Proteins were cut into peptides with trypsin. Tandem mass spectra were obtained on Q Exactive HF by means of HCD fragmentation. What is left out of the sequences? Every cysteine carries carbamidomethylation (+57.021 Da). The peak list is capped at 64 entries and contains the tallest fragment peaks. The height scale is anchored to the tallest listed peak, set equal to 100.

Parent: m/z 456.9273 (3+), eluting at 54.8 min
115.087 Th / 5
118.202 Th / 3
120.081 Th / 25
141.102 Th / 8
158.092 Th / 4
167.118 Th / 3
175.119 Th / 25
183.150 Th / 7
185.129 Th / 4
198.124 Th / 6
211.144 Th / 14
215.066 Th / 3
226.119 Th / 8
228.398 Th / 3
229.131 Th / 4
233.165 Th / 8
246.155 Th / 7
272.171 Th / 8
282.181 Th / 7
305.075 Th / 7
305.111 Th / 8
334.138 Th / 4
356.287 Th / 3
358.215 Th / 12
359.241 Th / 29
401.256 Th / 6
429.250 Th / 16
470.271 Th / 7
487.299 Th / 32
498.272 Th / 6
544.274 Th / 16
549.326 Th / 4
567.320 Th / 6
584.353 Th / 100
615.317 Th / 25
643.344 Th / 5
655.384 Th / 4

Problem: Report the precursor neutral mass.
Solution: 1367.760 Da, calculated as (m/z − 1.00728) × 3.

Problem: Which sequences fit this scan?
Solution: APLFADVAPQLAR
Certainty: near certain
Alternatives: none

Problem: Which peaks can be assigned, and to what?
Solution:
| m/z | ion |
|---|---|
| 120.081 | imm. F |
| 141.102 | a2+ |
| 158.092 | y1-NH3+ |
| 175.119 | y1+ |
| 183.150 | internal PL-CO |
| 185.129 | internal LA |
| 198.124 | internal PQ-CO |
| 211.144 | internal PL |
| 226.119 | internal PQ |
| 229.131 | y2-NH3+ |
| 246.155 | y2+ |
| 282.181 | b3+ |
| 334.138 | internal FAD |
| 358.215 | internal PLF |
| 359.241 | y3+ |
| 401.256 | a4+ |
| 429.250 | b4+ |
| 470.271 | y4-NH3+ |
| 487.299 | y4+ |
| 544.274 | internal PLFAD |
| 567.320 | y5-NH3+ |
| 584.353 | y5+ |
| 615.317 | b6+ |
| 643.344 | internal PLFADV |
| 655.384 | y6+ |

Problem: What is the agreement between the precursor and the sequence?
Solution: The m/z calculates to 456.9260, so the error is +2.9 ppm.

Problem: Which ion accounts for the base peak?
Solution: m/z 584.353 = y5+; the last 5 residues (PQLAR), charge 1+.